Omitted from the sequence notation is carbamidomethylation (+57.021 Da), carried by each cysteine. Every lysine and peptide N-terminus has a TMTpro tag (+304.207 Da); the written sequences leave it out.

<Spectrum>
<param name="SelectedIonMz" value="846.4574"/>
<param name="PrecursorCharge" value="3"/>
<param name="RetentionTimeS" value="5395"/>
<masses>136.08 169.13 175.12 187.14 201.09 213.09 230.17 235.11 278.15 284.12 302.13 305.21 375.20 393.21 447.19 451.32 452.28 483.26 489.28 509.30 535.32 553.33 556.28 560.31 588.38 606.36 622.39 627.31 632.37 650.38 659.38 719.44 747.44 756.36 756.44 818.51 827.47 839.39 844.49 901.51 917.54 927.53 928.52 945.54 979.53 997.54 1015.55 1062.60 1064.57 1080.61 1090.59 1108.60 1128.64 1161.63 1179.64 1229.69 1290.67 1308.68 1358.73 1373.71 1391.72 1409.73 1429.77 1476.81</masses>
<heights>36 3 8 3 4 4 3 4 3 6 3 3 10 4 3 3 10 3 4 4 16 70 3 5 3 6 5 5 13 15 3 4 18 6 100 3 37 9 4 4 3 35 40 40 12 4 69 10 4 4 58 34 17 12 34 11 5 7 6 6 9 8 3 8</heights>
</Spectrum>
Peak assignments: [(175.12, "y1"), (489.28, "y4"), (560.31, "y5"), (659.38, "y6"), (756.44, "y7"), (827.47, "y8"), (928.52, "y9"), (1015.55, "y10"), (1128.64, "y11"), (1229.69, "y12"), (1358.73, "y13"), (1429.77, "y14"), (452.28, "b1"), (553.33, "b2"), (650.38, "b3"), (747.44, "b4"), (844.49, "b5"), (945.54, "b6"), (1108.60, "b7"), (1179.64, "b8"), (1308.68, "b9"), (1409.73, "b10"), (997.54, "y10-H2O"), (535.32, "b2-H2O"), (632.37, "b3-H2O"), (927.53, "b6-H2O"), (1090.59, "b7-H2O"), (1161.63, "b8-H2O"), (1290.67, "b9-H2O"), (1391.72, "b10-H2O"), (622.39, "a3"), (719.44, "a4"), (917.54, "a6"), (1080.61, "a7"), (201.09, "int. AE"), (235.11, "int. YA"), (284.12, "int. AET-H2O"), (302.13, "int. AET"), (393.21, "int. TPPP"), (483.26, "int. PVASQ"), (556.28, "int. PPPTY"), (627.31, "int. PPPTYA"), (136.08, "Imm-Y"), (305.21, "tag ion")]
Match: FTPPPTYAETLSTAPVASQVR
Est. probability: 0.99
Alternatives: none in contention
Formula: C109[13C]7H182N26[15N]2O35 | Calculated monoisotopic mass: 2536.3498 Da | Error: +0.2 ppm | Intensity explained: 88% | From protein: Synaptopodin (Synpo, Q9Z327) | Position in protein: 548-568 | Protein's organism: Rattus norvegicus | Precursor neutral mass: 2536.350 Da | Residues whose order the peaks leave open: S18-V20

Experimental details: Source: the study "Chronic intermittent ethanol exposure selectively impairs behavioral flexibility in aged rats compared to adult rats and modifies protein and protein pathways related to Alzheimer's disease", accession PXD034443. The sample derives from Rattus norvegicus. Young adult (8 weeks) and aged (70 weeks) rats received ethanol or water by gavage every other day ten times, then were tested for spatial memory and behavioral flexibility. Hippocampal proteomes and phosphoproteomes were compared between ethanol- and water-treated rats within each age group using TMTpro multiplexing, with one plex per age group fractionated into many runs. Recorded for this sample: material: hippocampus; time: young adult (8 weeks old at start); tmt mix: ethanol gavage and water gavage rats; fraction: 7. Protease for the digest: trypsin. Run on Q Exactive HF.